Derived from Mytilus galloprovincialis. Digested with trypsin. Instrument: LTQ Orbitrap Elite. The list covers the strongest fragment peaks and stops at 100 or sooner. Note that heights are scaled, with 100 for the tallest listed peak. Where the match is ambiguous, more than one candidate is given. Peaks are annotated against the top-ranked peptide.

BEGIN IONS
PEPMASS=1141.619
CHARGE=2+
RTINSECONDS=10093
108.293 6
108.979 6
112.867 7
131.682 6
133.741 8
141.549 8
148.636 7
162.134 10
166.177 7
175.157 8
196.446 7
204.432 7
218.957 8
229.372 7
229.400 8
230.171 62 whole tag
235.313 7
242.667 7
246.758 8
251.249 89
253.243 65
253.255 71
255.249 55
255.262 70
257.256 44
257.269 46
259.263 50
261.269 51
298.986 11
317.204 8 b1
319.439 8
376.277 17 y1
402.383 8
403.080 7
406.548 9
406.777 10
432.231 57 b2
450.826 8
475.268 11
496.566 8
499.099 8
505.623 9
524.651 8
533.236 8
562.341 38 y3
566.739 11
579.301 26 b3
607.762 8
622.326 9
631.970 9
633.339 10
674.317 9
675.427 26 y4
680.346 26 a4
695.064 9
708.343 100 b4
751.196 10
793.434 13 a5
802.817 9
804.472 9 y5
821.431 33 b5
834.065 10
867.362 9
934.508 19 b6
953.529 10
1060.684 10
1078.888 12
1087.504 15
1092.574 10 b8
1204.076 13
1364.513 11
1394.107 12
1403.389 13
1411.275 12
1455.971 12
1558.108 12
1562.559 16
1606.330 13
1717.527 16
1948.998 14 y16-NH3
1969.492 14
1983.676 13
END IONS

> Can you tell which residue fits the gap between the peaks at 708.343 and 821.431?
The gap amounts to 113.088; the matching residue is leucine or isoleucine (L/I) at residue mass 113.084.

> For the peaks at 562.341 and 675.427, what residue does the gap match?
Peak-to-peak difference 113.086; matches leucine or isoleucine (L/I), residue mass 113.084.

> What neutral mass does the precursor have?
From (m/z − 1.00728) × 2 we get 2281.223 Da.

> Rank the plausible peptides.
#1 (tmt)-SDFEILTGGDLTEIGEK(tmt) [90%]

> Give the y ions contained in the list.
y1, y3, y4 and y5.